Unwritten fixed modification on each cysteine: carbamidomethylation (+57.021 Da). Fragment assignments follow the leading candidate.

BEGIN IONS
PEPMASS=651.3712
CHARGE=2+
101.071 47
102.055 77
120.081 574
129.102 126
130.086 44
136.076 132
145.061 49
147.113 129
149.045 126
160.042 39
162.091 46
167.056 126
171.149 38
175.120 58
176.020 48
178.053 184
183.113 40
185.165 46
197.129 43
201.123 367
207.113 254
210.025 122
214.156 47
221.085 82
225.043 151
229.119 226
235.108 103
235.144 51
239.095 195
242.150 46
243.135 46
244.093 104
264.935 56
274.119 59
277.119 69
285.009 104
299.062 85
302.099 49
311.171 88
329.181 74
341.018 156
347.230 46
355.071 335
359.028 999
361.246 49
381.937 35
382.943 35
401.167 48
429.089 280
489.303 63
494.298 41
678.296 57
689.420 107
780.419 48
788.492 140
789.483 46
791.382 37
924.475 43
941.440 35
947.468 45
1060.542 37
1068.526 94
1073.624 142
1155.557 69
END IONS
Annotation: none made
Ranking: none found

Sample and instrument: The proteins were cleaved with trypsin. Tandem mass spectra were obtained on Orbitrap Fusion. Fragment m/z values are singly charged equivalents where a charge could be assigned, and as recorded otherwise.